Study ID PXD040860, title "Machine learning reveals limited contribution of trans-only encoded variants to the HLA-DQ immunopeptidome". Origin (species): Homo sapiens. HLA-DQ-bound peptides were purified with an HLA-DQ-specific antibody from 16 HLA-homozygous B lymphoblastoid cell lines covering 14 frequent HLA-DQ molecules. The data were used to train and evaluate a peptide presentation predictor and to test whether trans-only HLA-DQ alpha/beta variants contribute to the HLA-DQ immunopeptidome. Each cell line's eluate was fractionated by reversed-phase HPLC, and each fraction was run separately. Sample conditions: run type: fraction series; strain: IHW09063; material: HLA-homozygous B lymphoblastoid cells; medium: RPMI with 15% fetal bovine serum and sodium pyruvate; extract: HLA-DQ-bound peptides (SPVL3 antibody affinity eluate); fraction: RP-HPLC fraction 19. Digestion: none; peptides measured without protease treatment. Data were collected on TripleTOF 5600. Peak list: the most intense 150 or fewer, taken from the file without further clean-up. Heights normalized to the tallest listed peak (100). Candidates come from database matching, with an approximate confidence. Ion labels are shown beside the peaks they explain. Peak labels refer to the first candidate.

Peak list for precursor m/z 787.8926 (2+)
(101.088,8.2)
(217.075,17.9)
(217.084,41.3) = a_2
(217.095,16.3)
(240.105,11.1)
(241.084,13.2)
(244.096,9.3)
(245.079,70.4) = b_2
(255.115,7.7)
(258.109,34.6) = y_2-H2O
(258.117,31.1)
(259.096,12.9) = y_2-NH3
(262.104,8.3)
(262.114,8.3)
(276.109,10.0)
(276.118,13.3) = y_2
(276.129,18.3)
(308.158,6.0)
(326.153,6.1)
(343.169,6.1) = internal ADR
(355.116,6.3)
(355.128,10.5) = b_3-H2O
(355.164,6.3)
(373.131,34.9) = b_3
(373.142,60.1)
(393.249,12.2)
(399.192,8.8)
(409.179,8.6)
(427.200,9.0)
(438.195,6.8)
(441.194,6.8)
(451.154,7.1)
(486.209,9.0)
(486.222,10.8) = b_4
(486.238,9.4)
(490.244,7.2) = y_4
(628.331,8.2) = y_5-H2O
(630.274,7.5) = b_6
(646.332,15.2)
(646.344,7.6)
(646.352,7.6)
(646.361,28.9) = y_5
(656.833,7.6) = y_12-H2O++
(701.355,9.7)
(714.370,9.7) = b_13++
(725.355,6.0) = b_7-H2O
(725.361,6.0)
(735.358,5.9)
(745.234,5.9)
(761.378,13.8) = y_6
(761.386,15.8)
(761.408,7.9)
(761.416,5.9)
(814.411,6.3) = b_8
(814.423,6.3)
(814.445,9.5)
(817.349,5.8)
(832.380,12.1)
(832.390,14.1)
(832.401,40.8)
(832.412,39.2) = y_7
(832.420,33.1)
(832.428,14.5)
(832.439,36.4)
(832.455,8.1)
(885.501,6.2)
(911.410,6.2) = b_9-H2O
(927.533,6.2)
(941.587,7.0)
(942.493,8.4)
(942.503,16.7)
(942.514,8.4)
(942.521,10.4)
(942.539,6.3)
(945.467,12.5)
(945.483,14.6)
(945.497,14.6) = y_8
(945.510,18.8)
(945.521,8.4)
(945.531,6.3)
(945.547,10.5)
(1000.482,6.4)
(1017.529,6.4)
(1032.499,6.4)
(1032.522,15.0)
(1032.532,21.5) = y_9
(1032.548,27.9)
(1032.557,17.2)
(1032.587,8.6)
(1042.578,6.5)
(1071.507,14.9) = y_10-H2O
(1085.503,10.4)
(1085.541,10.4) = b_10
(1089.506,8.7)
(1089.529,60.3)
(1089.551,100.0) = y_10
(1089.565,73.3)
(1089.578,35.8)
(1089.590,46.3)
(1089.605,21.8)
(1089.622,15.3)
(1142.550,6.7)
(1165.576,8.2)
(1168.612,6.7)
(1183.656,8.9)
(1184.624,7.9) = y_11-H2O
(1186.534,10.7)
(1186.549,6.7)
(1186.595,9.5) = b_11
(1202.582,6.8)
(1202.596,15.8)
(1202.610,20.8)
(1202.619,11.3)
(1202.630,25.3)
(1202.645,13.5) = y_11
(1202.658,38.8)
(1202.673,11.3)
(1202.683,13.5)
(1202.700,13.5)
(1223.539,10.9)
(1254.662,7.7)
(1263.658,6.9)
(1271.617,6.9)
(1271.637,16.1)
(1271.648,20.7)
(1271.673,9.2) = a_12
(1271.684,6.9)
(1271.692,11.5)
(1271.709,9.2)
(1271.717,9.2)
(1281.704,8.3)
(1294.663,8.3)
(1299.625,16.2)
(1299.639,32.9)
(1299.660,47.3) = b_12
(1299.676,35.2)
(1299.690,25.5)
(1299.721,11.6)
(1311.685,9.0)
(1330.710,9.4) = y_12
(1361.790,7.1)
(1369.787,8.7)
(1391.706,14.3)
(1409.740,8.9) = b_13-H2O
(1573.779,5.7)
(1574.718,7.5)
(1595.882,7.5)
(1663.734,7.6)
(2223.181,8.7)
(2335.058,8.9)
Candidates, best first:
1. DEQLGSIADRTIQE | 0.99
Elemental formula: C64H107N19O27 | Calculated mass: 1573.7584 Da | Error: +7.8 ppm | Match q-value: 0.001 | Source protein: Calcineurin B homologous protein 1 (CHP1, Q99653) | Protein positions: 149-162 | Protein's organism: Homo sapiens | Measured neutral mass: 1573.771 Da